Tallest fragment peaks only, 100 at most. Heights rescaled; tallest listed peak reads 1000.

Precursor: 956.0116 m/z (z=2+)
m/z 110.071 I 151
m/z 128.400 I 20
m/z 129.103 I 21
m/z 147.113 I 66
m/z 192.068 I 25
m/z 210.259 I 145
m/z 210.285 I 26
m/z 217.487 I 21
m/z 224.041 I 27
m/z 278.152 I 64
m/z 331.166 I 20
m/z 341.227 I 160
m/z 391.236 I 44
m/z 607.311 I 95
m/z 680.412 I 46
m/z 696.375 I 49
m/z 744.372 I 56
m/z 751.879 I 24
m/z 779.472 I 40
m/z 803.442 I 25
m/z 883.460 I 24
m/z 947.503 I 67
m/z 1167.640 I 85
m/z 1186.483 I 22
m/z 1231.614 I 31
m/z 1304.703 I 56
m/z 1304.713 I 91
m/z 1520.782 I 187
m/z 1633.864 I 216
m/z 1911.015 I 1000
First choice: RAIPLEVSGPFHSELMK, probability 99%
Elemental formula: C86H139N23O24S | Theoretical neutral mass: 1910.0084 Da | Error: +0.1 ppm | Intensity explained: 86% | Protein match: Malonyl CoA-acyl carrier protein transacylase (fabD, P71019) | Residues: 190-206 | Measured neutral mass: 1910.009 Da
Fragment matches: 110.071 is immonium H; 129.103 is y1-H2O; 147.113 is y1; 278.152 is y2; 341.227 is b3; 391.236 is y3; 607.311 is y5; 680.412 is b6; 696.375 is b13++; 744.372 is y6; 751.879 is b14-H2O++; 779.472 is b7; 947.503 is precursor-NH3++; 1167.640 is b11; 1231.614 is y11; 1304.713 is b12; 1520.782 is b14; 1633.864 is b15; 1911.015 is precursor

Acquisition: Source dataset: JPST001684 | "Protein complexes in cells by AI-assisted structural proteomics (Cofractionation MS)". The sample comes from Bacillus subtilis subsp. subtilis str. 168. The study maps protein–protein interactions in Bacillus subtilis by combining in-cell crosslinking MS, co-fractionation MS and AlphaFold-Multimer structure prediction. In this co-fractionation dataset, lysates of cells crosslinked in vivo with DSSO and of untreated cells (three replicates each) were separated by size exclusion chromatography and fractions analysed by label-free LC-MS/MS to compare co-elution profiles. Proteolysis was carried out with trypsin. The data come from Q Exactive.